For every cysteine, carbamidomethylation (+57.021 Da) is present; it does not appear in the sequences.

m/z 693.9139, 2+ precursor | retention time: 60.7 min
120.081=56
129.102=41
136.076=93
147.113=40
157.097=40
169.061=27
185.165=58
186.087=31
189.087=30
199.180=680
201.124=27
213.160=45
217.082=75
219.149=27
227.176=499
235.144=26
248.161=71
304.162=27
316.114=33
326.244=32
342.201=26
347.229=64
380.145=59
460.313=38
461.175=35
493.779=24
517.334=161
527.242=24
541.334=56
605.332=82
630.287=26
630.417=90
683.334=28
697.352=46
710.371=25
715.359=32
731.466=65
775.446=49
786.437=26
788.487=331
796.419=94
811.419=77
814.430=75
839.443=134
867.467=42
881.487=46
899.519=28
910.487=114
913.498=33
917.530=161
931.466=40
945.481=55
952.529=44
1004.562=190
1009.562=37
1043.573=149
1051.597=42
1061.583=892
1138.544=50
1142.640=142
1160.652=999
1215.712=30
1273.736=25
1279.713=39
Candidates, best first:
1. IIVGSEGTLGLVTK (prob. 99%)
Modified residues: none; Monoisotopic mass: 1385.8130 Da; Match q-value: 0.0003
Annotated peaks:
147.113 → y1
248.161 → y2
347.229 → y3
460.313 → y4
517.334 → y5
630.417 → y6
731.466 → y7
788.487 → y8
917.530 → y9
1004.562 → y10
1061.583 → y11
1160.652 → y12
1273.736 → y13
227.176 → b2
326.244 → b3
129.102 → y1-H2O
899.519 → y9-H2O
493.779 → y10-H2O 2+
1043.573 → y11-H2O
1142.640 → y12-H2O
199.180 → a2
157.097 → internal VG
185.165 → internal IV-CO
189.087 → internal SE-CO
201.124 → internal VT
213.160 → internal IV
217.082 → internal SE

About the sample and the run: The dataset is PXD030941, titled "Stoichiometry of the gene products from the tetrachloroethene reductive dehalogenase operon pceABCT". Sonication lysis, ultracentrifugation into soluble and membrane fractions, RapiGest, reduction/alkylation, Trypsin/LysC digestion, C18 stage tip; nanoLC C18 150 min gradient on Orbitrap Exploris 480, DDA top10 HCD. The digest was prepared with trypsin. Acquired on Orbitrap Exploris 480.